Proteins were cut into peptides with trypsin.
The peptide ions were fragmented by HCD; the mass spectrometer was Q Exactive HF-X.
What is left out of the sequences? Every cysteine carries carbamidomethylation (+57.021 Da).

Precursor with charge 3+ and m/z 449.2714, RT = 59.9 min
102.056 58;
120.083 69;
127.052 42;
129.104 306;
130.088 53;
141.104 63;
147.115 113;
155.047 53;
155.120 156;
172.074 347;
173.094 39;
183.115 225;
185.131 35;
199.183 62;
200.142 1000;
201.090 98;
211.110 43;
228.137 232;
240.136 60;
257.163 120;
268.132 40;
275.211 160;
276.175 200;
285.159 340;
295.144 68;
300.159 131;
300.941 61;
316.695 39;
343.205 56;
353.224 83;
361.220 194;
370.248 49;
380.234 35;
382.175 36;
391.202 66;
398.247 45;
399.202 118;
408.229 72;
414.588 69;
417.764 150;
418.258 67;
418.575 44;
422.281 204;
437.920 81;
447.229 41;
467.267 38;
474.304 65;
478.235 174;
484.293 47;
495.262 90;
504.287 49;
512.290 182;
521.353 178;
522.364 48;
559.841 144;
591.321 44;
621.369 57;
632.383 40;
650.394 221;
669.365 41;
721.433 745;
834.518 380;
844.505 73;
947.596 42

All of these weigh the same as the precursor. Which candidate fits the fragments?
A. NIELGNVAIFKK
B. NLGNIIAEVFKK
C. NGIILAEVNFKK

B fits best. Ion types: b and y; matched: 5 for A, 16 for B and 6 for C.

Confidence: 0.99
Annotation: E immonium at 102.06, F immonium at 120.08, y1-H2O at 129.10, y1-NH3 at 130.09, y1 at 147.12, int GN at 172.07, int AE-CO at 173.09, int IA at 185.13, a2 at 200.14, int AE at 201.09, b2-NH3 at 211.11, b2 at 228.14, a3 at 257.16, b3-NH3 at 268.13, y2 at 275.21, int FK at 276.18, b3 at 285.16, int AEV at 300.16, y5-H2O++ at 316.70, y6++ at 361.22, b4-NH3 at 382.18, int LGNI at 398.25, b4 at 399.20, y7++ at 417.76, y3 at 422.28, int AEVF at 447.23, y8++ at 474.30, a5 at 484.29, b5-NH3 at 495.26, int EVFK at 504.29, b5 at 512.29, y4 at 521.35, y10++ at 559.84, y5-H2O at 632.38, y5 at 650.39, y6 at 721.43, y7 at 834.52, y8 at 947.60